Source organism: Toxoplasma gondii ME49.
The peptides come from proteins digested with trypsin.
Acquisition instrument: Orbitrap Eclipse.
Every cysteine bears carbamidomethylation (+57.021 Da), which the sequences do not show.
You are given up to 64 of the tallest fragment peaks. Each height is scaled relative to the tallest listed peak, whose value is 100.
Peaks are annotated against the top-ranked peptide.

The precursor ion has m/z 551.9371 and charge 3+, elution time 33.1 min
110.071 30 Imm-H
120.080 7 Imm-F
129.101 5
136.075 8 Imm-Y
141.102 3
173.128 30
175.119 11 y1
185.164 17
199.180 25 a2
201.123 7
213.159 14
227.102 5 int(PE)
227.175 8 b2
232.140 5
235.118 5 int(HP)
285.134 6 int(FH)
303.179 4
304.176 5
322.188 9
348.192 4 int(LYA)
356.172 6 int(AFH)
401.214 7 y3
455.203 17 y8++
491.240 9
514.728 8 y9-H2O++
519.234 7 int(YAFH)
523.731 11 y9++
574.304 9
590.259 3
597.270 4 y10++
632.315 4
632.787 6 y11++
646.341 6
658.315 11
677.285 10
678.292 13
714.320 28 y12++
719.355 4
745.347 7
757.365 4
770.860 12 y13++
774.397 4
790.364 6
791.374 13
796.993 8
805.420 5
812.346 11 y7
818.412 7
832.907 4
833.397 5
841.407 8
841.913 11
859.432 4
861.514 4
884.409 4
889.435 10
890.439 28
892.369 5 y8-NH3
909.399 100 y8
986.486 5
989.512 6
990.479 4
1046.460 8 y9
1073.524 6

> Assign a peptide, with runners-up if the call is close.
ILYAFHPGGCHPER
Reliability: 99%
Also possible: n/a

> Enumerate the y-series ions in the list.
y1, y3, y7, y8, y9, y10, y11, y12 and y13.

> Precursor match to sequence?
The computed m/z is 551.9367; the error is therefore +0.8 ppm.